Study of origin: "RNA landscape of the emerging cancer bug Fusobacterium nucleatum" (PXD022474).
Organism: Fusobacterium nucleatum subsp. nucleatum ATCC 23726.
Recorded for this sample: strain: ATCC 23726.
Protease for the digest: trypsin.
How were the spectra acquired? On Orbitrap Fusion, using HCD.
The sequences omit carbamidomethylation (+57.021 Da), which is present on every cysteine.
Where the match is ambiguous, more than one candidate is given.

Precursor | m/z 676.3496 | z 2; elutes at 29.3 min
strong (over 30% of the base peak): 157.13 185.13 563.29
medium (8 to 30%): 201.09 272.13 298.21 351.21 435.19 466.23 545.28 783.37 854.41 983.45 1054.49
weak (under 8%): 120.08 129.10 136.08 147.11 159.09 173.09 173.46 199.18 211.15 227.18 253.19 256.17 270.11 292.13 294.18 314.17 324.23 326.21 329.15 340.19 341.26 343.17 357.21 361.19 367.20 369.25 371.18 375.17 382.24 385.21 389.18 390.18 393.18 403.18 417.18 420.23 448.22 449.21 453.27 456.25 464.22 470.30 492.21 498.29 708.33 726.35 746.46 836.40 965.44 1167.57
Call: ALLAEAGYPN[Deamidated]GFK (almost certain, 99%)
Molecular formula: C63H94N14O19 | Precursor error: +2.0 ppm | Observed mass: 1350.685 Da | Order taken from the database: A1-L2
Assigned peaks: y5+ 563.29, b2+ 185.13, a2+ 157.13, b3+ 298.21, y3+ 351.21, y8+ 854.41, y7+ 783.37, y10+ 1054.49, y4+ 466.23, y9+ 983.45, int(AEA) 272.13, int(AE) 201.09, int(LAEA) 385.21, int(LAE) 314.17, int(PN[Deamidated]GF) 417.18, y9-H2O+ 965.44, immonium Y 136.08, y6+ 726.35, y1-H2O+ 129.10, int(AGYP) 389.18, b4+ 369.25, y2+ 294.18, y1+ 147.11, y11+ 1167.57, int(PN[Deamidated]G) 270.11, y4-H2O+ 448.22, int(LL-CO) 199.18, int(LL) 227.18, int(AE-CO) 173.09, int(AGY) 292.13, immonium F 120.08, a4+ 341.26, int(AEAG) 329.15, a5+ 470.30, b5+ 498.29